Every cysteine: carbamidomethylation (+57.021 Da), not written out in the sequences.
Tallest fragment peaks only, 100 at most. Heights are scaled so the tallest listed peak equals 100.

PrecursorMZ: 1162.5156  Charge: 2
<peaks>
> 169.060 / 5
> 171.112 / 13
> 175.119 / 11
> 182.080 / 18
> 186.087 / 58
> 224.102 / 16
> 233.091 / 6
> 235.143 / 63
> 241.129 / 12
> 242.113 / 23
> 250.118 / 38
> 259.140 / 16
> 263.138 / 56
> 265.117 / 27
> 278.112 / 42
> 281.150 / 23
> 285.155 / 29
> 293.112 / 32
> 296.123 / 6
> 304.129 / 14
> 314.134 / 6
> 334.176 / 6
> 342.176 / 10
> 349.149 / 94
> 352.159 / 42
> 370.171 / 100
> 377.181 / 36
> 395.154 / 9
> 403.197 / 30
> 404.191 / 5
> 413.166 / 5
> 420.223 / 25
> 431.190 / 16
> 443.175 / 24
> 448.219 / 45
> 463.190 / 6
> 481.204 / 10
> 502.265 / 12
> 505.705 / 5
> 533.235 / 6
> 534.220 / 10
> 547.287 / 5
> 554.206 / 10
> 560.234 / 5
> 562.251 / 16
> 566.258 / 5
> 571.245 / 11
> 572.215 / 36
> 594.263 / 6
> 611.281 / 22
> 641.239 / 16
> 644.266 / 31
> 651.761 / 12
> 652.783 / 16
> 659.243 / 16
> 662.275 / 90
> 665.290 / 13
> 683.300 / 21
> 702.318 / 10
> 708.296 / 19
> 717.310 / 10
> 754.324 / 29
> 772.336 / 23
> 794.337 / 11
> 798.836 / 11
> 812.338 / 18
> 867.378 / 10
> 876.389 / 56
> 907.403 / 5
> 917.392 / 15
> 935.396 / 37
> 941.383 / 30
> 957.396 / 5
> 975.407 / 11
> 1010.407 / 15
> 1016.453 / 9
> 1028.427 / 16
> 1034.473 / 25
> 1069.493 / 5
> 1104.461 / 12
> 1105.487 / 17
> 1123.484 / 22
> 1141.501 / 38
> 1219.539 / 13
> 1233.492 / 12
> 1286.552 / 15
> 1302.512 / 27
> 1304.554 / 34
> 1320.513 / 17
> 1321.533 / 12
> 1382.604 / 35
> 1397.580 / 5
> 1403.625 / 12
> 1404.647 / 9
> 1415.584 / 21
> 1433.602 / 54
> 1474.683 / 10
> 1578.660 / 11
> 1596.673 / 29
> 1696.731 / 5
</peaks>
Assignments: {"182.080": "y1", "281.150": "y2", "293.112": "b2", "534.220": "b5", "662.275": "b6", "975.407": "b9", "1104.461": "b10", "1233.492": "b11", "1320.513": "b12", "1433.602": "b13", "1596.673": "b14", "263.138": "y2-H2O", "644.266": "b6-H2O", "957.396": "b9-H2O", "1302.512": "b12-H2O", "1415.584": "b13-H2O", "1578.660": "b14-H2O", "265.117": "a2", "224.102": "int(PGS-H2O)", "242.113": "int(PGS)", "285.155": "int(VAN)", "296.123": "int(PSE-H2O)", "314.134": "int(PSE)", "334.176": "int(YVA)", "349.149": "int(ANY)", "370.171": "int(PGSQ)", "377.181": "int(NYV)", "443.175": "int(PSEE)", "448.219": "int(YVAN)"}
Suggested sequence: YEPGSQPSEEESLYVANYVY - 0.99
Chemical formula: C105H146N22O38 | Theoretical neutral mass: 2323.0168 Da | Matched intensity: 41% | From protein: Fructose-bisphosphate aldolase (PTTT1_LOCUS32961, A0A8J9TRB0) | Protein positions: 287-306 | Precursor neutral mass: 2323.017 Da | Order taken from the database: Y1-E2, P3-S5, P7-E9, V15-Y18

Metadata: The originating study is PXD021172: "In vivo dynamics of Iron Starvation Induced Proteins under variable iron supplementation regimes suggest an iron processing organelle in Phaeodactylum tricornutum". The sample was taken from Phaeodactylum tricornutum. Sample details: material: cells. Proteolysis: trypsin. Spectrometer: Q Exactive Plus.